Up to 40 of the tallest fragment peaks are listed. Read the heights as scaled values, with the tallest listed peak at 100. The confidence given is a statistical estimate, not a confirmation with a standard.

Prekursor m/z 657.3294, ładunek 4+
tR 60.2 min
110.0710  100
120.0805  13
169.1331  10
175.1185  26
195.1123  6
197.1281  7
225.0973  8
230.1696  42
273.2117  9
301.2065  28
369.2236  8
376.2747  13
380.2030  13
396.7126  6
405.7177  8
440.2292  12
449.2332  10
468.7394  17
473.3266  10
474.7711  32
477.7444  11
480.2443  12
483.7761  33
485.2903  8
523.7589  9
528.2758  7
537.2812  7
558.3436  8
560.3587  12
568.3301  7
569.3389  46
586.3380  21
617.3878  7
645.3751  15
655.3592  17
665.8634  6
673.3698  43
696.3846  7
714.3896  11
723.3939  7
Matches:
1. (+229.16)-APSTSHSGFPPVAN(+0.98)GPRS(+79.97)PPSLR (confidence 90%)
Mass error: -0.7 ppm | Matched intensity: 81% | Neutral mass: 2625.288 Da
Ion assignments: {"110.07": "imm. H", "120.08": "imm. F", "169.13": "int. PV-CO", "175.12": "y1", "195.11": "int. PP", "197.13": "int. PV", "225.10": "int. SH", "230.17": "cleaved tag", "273.21": "a1", "301.21": "b1", "396.71": "b6-H2O++", "405.72": "b6++", "440.23": "b7-H2O++", "449.23": "b7++", "468.74": "b8-H2O++", "474.77": "y9-H3PO4++", "477.74": "b8++", "480.24": "int. PPVAN(+0.98)", "485.29": "b3", "523.76": "y9++", "558.34": "a4", "568.33": "b4-H2O", "569.34": "y5", "586.34": "b4", "645.38": "a5", "655.36": "b5-H2O", "665.86": "y13-H3PO4++", "673.37": "b5", "714.39": "y14-H3PO4++"}

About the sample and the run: The sample material stems from Homo sapiens. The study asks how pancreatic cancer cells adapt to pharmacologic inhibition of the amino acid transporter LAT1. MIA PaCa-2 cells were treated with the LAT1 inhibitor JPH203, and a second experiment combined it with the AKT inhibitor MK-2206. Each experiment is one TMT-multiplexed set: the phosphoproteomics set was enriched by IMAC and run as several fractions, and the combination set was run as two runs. Digestion: trypsin. Data were collected on Q Exactive.